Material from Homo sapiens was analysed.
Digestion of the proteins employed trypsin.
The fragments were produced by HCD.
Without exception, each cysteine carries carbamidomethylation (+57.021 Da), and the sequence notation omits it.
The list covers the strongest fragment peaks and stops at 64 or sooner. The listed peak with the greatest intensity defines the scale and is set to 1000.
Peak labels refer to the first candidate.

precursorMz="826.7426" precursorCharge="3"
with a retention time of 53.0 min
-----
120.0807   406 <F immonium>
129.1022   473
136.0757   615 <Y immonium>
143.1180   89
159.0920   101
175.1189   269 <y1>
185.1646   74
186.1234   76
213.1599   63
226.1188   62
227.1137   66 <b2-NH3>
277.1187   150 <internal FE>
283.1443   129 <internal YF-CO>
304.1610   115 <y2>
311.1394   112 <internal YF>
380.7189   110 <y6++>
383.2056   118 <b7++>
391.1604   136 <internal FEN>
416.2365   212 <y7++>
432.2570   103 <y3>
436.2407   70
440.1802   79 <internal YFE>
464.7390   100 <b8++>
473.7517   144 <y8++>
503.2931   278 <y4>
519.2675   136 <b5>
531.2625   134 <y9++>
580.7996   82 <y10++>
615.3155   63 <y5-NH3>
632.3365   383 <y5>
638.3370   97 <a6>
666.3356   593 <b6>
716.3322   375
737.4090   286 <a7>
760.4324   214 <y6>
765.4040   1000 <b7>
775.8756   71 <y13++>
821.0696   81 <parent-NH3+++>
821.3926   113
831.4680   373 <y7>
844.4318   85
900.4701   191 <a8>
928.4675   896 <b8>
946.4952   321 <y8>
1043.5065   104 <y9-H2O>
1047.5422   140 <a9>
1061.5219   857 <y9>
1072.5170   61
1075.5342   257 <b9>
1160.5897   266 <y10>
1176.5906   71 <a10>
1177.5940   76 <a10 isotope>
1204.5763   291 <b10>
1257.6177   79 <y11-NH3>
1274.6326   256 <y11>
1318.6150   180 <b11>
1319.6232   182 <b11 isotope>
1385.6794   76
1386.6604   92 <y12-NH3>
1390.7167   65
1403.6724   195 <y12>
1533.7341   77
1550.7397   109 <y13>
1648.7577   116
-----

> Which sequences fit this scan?
SRGFAFVYFENVDDAKEAKER
Estimated confidence: 99%

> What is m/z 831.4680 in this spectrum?
m/z 831.4680: y7, the last 7 residues (AKEAKER), charge 1+.

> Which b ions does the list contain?
b5, b6, b7, b8, b9, b10 and b11.

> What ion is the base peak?
Assignment for m/z 765.4040: b7, i.e. the first 7 residues (SRGFAFV), charge 1+.